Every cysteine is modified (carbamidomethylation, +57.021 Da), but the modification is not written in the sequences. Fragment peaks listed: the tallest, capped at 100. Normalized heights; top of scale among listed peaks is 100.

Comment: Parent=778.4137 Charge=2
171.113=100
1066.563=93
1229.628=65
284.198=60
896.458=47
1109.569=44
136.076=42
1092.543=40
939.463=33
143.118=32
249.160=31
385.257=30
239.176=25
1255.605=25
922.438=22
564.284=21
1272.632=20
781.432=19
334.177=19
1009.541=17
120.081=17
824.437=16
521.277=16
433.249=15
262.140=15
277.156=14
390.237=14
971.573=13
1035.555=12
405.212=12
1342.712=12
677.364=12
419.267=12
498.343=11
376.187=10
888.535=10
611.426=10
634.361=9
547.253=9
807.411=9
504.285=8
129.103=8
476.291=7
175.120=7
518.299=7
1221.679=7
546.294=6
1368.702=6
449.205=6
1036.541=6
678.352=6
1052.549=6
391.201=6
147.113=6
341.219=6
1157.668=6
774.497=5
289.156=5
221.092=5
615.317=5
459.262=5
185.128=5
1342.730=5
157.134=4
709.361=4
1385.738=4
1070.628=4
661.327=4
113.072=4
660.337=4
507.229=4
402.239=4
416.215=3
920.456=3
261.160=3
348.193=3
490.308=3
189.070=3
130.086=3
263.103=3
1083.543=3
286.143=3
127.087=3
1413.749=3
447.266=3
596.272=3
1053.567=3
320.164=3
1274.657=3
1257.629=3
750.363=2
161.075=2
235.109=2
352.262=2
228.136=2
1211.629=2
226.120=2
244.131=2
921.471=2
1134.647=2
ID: not identified

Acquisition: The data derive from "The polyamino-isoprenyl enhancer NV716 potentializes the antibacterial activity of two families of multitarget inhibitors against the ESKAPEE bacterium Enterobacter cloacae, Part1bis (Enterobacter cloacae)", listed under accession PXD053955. Sample from Enterobacter cloacae. Experimental condition: strain: ATCC 23355; material: cell lysate; extract: streptavidin enrichment of click-labelled proteins. Digestion protease: trypsin. Instrument for these spectra: Q Exactive Plus. Note that fragments of known charge are reported as if singly charged.